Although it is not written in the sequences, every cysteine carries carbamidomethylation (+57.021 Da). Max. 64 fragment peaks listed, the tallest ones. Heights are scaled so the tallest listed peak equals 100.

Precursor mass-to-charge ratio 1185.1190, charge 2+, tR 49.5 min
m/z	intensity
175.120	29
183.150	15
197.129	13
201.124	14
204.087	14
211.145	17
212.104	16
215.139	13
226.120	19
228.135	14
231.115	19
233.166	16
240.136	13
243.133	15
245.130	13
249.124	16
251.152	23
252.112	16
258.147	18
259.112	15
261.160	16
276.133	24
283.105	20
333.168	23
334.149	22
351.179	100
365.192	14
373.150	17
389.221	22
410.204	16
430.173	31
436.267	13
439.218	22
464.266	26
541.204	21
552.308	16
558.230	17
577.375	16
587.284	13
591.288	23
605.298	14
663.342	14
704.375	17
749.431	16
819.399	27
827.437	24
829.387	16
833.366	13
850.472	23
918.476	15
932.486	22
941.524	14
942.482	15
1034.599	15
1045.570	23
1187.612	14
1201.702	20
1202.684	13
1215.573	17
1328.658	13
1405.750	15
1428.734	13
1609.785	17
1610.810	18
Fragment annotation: y5 = 577.38; y7 = 749.43; y8 = 850.47; y10 = 1034.60; y13 = 1405.75; b2-H2O = 259.11; b3-H2O = 373.15; b4-H2O = 430.17; b5-H2O = 558.23; b7-H2O = 833.37; a2 = 249.12
Candidate peptides:
1) EFNGQQFILEEAITGDFALVK - 0.90
PTMs: none
Chemical formula: C109H165N25O34
Precursor error: +12.0 ppm
Cleavages seen: 5 of 20
Protein's organism: Cavia porcellus
Observed mass: 2368.223 Da

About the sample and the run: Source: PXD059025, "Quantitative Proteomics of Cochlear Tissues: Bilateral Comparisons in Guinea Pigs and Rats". The study covers Rattus norvegicus and Cavia porcellus. Sample conditions: run type: fraction series; material: cochlea (whole tissue); health: healthy; extract: SDS-PAGE in-gel trypsin digest; fraction: gel slice 4. The proteins underwent trypsin digestion. Fragment spectra were generated by HCD and measured on Q Exactive.